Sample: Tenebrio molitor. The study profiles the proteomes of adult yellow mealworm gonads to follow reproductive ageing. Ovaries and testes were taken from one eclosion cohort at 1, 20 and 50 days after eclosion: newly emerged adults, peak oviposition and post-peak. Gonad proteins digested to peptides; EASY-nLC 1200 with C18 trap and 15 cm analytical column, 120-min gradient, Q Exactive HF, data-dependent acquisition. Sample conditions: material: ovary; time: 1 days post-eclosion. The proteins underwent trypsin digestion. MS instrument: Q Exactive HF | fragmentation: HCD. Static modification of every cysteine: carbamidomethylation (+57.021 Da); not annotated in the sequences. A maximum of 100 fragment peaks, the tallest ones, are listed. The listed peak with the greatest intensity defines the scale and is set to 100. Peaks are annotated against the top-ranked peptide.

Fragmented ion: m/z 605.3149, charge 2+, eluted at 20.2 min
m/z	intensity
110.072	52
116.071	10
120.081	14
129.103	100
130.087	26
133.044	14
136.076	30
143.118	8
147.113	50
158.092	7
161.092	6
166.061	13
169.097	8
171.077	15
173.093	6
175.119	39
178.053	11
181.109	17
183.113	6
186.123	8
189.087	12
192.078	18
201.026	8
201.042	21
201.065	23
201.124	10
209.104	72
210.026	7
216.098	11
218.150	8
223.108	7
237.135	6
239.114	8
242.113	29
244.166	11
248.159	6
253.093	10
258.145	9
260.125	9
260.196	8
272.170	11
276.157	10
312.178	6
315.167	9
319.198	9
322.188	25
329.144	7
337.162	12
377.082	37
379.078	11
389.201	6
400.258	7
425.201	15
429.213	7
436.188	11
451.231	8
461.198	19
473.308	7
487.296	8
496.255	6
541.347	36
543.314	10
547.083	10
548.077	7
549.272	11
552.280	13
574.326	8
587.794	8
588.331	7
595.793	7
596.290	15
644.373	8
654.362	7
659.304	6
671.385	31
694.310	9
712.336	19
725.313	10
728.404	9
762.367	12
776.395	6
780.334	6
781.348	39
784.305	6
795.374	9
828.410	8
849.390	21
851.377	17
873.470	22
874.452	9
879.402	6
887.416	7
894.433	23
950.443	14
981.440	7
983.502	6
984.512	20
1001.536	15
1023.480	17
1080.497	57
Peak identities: 147.113 [y1 +K], 260.196 [y2 +I], 473.308 [y4 +NV], 588.331 [y5 +D], 873.470 [y8 +GEV], 1001.536 [y9 +Q], 209.104 [b2 +AH], 337.162 [b3 +Q], 851.377 [b8], 950.443 [b9 +V], 129.103 [y1-H2O], 130.087 [y1-NH3], 983.502 [y9-H2O], 984.512 [y9-NH3], 181.109 [a2], 329.144 [internal VDN], 110.072 [imm H]
Rank 1: AHQGEVDNVIK
Est. probability: 0.99
Theoretical neutral mass: 1208.6149 Da; Mass error: +0.2 ppm; Backbone bonds with an ion: 7 of 10; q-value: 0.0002; Order not shown by the fragments: A1-H2, G4-V6